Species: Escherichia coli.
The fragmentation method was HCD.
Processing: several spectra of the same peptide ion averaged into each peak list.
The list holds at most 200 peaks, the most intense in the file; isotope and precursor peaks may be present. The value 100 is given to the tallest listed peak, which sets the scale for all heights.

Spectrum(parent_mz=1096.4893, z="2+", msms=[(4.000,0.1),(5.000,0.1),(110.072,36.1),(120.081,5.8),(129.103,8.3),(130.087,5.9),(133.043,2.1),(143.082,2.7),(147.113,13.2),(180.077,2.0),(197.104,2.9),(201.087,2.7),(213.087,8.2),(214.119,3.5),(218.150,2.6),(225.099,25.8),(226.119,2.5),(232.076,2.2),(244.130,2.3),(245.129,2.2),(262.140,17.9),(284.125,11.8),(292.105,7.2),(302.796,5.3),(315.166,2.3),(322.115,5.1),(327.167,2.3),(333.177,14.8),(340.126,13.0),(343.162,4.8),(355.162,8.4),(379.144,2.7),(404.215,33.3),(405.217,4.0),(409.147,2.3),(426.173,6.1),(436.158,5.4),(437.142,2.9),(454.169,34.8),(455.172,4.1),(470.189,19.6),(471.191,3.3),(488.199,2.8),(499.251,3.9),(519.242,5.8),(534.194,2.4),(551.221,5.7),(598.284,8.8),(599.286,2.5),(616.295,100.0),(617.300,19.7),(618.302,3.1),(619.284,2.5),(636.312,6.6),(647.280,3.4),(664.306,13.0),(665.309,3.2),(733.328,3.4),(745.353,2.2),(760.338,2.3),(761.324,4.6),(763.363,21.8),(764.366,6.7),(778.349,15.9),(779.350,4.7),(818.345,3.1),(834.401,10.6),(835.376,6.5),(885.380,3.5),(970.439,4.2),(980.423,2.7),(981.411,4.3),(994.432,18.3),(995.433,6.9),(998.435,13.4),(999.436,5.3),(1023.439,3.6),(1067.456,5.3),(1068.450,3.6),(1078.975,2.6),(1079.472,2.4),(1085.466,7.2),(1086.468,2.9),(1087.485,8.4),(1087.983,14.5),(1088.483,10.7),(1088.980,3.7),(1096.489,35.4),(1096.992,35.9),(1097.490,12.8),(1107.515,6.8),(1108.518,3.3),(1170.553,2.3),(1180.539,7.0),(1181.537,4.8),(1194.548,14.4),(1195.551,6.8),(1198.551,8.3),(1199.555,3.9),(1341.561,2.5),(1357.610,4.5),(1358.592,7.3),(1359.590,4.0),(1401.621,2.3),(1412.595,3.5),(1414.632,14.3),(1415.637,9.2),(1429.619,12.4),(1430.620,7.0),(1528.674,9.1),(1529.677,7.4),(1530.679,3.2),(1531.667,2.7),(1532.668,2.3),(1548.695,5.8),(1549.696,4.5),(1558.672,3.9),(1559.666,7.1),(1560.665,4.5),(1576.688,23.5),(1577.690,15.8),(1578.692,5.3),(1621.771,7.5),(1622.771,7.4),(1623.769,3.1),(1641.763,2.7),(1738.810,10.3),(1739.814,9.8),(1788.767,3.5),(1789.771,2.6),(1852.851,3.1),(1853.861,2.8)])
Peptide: HSDNPLNGYSIC[+57.0215]AFPDAADK [almost certain]
Mods: carbamidomethylation on C12
Elemental formula: C94H138N26O33S
Bonds covered: 18 of 19
Fragment matches: 110.072 immonium H, 120.081 immonium F, 129.103 y1-H2O, 130.087 y1-NH3, 133.043 immonium C(cam), 143.082 internal AA, 147.113 y1, 197.104 a2, 213.087 internal PD, 225.099 b2, 232.076 internal C[+57.0215]A, 244.130 y2-H2O, 245.129 internal FP, 262.140 y2, 284.125 internal PDA, 315.166 y3-H2O, 322.115 b3-H2O, 333.177 y3, 340.126 b3, 355.162 internal PDAA, 379.144 internal C[+57.0215]AF, 404.215 y4, 405.217 y4 isotope, 426.173 a4, 436.158 b4-H2O, 437.142 b4-NH3, 454.169 b4, 455.172 b4 isotope, 470.189 internal PDAAD, 471.191 internal PDAAD isotope, 519.242 y5, 534.194 b5-NH3, 551.221 b5, 598.284 y6-H2O, 599.286 y6-H2O isotope, 616.295 y6, 617.300 y6 isotope, 618.302 y6 2nd isotope, 636.312 a6, 647.280 b6-NH3, 664.306 b6, 665.309 b6 isotope, 745.353 y7-H2O, 760.338 b7-H2O, 761.324 b7-NH3, 763.363 y7, 764.366 y7 isotope, 778.349 b7, 779.350 b7 isotope, 818.345 b8-NH3, 834.401 y8, 835.376 b8, 970.439 a9, 980.423 b9-H2O, 981.411 b9-NH3, 994.432 y9, 995.433 y9 isotope, 998.435 b9, 999.436 b9 isotope, 1023.439 b19++, 1067.456 b10-H2O, 1068.450 b10-H2O isotope, 1085.466 b10, 1086.468 b10 isotope, 1087.485 parent-H2O++, 1087.983 parent-NH3++, 1088.483 parent-NH3++ isotope, 1088.980 parent-NH3++ 2nd isotope, 1096.489 parent++, 1096.992 parent++ isotope, 1097.490 parent++ 2nd isotope, 1107.515 y10, 1108.518 y10 isotope, 1170.553 a11, 1180.539 b11-H2O, 1181.537 b11-H2O isotope, 1194.548 y11, 1195.551 y11 isotope, 1198.551 b11, 1199.555 b11 isotope, 1341.561 b12-NH3, 1357.610 y12, 1358.592 b12, 1359.590 b12 isotope, 1401.621 a13, 1412.595 b13-NH3, 1414.632 y13, 1415.637 y13 isotope, 1429.619 b13, 1430.620 b13 isotope, 1528.674 y14, 1529.677 y14 isotope, 1530.679 y14 2nd isotope, 1531.667 y14 3rd isotope, 1548.695 a14, 1549.696 a14 isotope, 1558.672 b14-H2O, 1559.666 b14-NH3, 1560.665 b14-NH3 isotope, 1576.688 b14, 1577.690 b14 isotope, 1578.692 b14 2nd isotope, 1641.763 y15, 1738.810 y16, 1739.814 y16 isotope, 1788.767 b16, 1789.771 b16 isotope, 1852.851 y17, 1853.861 y17 isotope